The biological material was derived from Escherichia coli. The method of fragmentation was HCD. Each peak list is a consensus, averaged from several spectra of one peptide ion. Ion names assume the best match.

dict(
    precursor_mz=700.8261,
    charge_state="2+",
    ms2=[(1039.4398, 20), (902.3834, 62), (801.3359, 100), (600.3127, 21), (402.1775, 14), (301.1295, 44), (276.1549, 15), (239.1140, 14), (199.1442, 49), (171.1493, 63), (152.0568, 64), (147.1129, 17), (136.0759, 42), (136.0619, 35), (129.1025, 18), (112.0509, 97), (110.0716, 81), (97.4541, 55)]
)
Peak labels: 801.3359 y6, 110.0716 immonium H, 171.1493 a2, 902.3834 y7, 199.1442 b2, 301.1295 internal YH, 136.0759 immonium Y, 600.3127 b5, 1039.4398 y8, 129.1025 y1-H2O, 147.1129 y1, 276.1549 y2, 402.1775 internal YHT, 239.1140 internal HT
Plausible peptides:
#1 VVYHTPC[Carbamidomethyl]HMEK, 0.99
Chemical formula: C61H93N17O17S2
Monoisotopic mass: 1399.6377 Da
Intensity explained: 69%
From protein: Anaerobic glycerol-3-phosphate dehydrogenase subunit C (glpC, P0A996)